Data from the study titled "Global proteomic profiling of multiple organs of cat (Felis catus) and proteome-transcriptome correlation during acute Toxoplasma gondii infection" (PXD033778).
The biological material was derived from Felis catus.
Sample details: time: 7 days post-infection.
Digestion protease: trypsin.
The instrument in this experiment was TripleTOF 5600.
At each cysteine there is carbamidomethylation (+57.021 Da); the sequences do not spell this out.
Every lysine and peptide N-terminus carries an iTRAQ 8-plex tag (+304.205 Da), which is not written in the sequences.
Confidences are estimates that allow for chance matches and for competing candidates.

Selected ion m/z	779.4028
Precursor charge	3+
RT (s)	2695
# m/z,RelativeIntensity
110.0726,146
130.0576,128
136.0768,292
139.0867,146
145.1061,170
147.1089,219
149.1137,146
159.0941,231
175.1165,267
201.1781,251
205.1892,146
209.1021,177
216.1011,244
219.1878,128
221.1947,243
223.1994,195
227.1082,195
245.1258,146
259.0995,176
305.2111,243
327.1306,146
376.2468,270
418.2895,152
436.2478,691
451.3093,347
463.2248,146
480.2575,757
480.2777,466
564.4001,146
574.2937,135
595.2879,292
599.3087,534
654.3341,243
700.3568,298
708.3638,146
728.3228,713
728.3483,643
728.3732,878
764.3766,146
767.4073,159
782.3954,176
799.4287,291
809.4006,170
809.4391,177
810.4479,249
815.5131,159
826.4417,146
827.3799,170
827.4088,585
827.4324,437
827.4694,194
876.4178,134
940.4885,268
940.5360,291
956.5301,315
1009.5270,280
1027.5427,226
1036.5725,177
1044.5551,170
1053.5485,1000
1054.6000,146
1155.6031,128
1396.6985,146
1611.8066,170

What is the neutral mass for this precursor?
2335.187 Da, the result of (m/z minus 1.00728) times 3.

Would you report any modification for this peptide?
No modification to report.

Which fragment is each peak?
175.1165 y1+ +R, 595.2879 y5+, 809.4391 y7+ +TL, 1053.5485 y9+ +PF, 1396.6985 y12+ +SQQ, 436.2478 b1+ +M, 599.3087 b2+ +Y, 728.3483 b3+ +E, 827.4324 b4+ +V, 1027.5427 b6+ +LS, 1155.6031 b7+ +Q, 1009.5270 b6-H2O+, 1611.8066 b11-NH3+, 700.3568 a3+, 799.4287 a4+, 110.0726 imm H, 136.0768 imm Y, 305.2111 tag ion

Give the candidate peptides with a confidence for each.
- MYEVLSQQPFTLDHAPR	0.99

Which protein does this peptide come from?
Titin (TTN, A0ABI8A553), residues 34502 to 34518.

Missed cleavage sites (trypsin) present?
No site was missed.

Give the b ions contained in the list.
b1, b2, b3, b4, b6 and b7.

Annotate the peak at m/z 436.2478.
m/z: 436.2478 | Ion: b1+ | Description: the first residue (M), charge 1+